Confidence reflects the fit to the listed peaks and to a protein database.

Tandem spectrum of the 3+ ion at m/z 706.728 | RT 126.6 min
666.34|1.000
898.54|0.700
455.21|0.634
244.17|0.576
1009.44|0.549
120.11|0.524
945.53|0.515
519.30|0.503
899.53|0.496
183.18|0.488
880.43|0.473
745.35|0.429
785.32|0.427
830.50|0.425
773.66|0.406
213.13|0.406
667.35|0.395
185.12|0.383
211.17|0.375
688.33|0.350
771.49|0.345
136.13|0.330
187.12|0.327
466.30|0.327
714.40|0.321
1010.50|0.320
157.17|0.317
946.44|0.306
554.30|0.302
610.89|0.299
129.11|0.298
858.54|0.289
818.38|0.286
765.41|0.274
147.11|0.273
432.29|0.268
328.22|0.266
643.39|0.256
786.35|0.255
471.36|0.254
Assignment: no reliable match
Precursor neutral mass: 2117.162 Da

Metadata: The proteins had been digested by trypsin. Instrument = Orbitrap Fusion Lumos. Fragment m/z values are accurate only to about 0.5.